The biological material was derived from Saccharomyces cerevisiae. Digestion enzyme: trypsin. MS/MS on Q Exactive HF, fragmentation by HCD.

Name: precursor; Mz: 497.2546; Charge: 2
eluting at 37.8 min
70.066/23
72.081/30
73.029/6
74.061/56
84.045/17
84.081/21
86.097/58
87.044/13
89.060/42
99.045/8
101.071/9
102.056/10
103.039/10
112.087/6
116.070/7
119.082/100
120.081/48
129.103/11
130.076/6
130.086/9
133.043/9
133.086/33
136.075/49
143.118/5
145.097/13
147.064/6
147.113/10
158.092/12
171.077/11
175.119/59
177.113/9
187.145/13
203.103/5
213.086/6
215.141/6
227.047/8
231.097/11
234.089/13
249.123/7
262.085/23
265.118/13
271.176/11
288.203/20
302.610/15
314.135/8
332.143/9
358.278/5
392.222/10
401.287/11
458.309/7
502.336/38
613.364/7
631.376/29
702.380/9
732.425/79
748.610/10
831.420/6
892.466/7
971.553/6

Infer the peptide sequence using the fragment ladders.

The neutral mass of the precursor (m/z 497.2546, 2+) is 992.495 Da.

The y ladder begins at 19.018 (water plus a proton) and is read from the C-terminus:
y1 175.119: +156.101 = R
y2 288.203: +113.084 = L/I
y3 401.287: +113.084 = L/I
y4 502.336: +101.049 = T
y5 631.376: +129.040 = E
y6 732.425: +101.049 = T
MH+ minus the last y ion: 261.08 = possibly C(+57.02) + T, or M(+15.99) + N

That gives <261.08>TETLLR; these steps do not settle the rest. Read L as L or I.

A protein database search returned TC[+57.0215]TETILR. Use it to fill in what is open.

261.08 = TC[+57.0215] (calculated 261.078)
Total: 992.496 Da calculated, 992.495 Da from the precursor.

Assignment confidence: secure
Assigned peaks: 175.119 is y1+ | 288.203 is y2+ | 401.287 is y3+ | 502.336 is y4+ | 631.376 is y5+ | 732.425 is y6+ | 262.085 is b2+ | 158.092 is y1-NH3+ | 271.176 is y2-NH3+ | 613.364 is y5-H2O+ | 74.061 is a1+ | 234.089 is a2+ | 314.135 is int(TET-H2O) | 332.143 is int(TET) | 84.045 is E-H2O immonium | 86.097 is L/I immonium | 102.056 is E immonium | 112.087 is R-NH3 immonium | 133.043 is C(cam) immonium